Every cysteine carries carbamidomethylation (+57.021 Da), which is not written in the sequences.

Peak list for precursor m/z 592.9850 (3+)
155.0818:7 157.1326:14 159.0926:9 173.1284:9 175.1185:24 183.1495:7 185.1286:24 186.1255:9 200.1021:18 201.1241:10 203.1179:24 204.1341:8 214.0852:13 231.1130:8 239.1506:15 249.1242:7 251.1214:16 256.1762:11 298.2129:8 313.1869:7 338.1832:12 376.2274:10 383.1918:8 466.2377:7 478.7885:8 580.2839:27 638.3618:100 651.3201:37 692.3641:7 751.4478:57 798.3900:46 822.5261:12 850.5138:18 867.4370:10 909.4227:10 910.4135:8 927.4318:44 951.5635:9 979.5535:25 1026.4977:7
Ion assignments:
175.1185 y1 +R
338.1832 y2 +Y
466.2377 y3 +Q
580.2839 y4 +N
651.3201 y5 +A
798.3900 y6 +F
927.4318 y7 +E
1026.4977 y8 +V
256.1762 b2 +VR
638.3618 b6
751.4478 b7 +L
376.2274 b7 2+
850.5138 b8 +V
979.5535 b9 +E
909.4227 y7-H2O
910.4135 y7-NH3
239.1506 b2-NH3
951.5635 a9
155.0818 internal PG
383.1918 internal PGLD
Ranking:
#1 VRPGLDLVEFANQYR [99%]
Calculated monoisotopic mass: 1775.9319 Da
Precursor error: +0.7 ppm
Cleavages seen: 10 of 14
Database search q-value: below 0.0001
Protein: N-(5'-phosphoribosyl)anthranilate isomerase (trpF, Q1LKI1)
Neutral mass: 1775.933 Da
Residues the ladder does not order: V1-R2, P3-D6

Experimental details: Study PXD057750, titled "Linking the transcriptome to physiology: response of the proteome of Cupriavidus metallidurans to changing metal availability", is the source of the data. The sample was obtained from Cupriavidus metallidurans CH34. Sample details: medium: Tris-buffered mineral salt medium with sodium gluconate. The enzyme used for digestion was trypsin. How were the spectra acquired? On Orbitrap Exploris 480, using HCD.